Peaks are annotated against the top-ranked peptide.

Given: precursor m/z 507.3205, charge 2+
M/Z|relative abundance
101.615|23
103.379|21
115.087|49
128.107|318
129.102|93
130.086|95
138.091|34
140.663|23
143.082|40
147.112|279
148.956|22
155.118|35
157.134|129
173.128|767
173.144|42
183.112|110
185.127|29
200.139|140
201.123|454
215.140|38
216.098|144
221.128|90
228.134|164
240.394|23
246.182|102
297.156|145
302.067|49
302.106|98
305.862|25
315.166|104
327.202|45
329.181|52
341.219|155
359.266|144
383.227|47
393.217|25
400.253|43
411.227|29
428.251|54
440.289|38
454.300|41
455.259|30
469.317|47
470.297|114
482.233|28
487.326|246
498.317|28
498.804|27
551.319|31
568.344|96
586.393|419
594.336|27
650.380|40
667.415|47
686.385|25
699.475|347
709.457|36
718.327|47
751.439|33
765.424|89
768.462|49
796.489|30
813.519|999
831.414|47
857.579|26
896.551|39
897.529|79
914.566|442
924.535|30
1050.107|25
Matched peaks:
813.519 y_7
173.128 a_2
201.123 b_2
914.566 y_8
586.393 y_5
699.475 y_6
147.112 y_1
487.326 y_4
228.134 NL internal
341.219 LVQ internal
297.156 b_3-H2O
216.098 TN internal
359.266 y_3
200.139 NL-CO internal
470.297 y_4-NH3
183.112 b_2-H2O
315.166 b_3
246.182 y_2
130.086 y_1-NH3
129.102 y_1-H2O
428.251 b_4
329.181 TNL internal
768.462 b_7
469.317 y_4-H2O
327.202 NLV internal
400.253 a_4
454.300 LVQL internal
896.551 y_8-H2O
440.289 VQLV internal
751.439 b_7-NH3
796.489 y_7-NH3
455.259 NLVQ internal
411.227 b_4-NH3
498.317 p-H2O²⁺
498.804 p-NH3²⁺
Sequence: VTNLVQLVK
Reliability: 0.99
Close rivals: none found
Theoretical neutral mass: 1012.6281 Da; Mass error: -1.6 ppm; Matched intensity: 77%; Backbone bonds with an ion: 8 of 8; Organism: Liquorilactobacillus hordei

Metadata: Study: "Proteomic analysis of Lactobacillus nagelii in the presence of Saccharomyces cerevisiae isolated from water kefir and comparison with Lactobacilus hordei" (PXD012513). Enzymatic digestion was performed using trypsin. Spectra were recorded on Q Exactive HF using HCD fragmentation.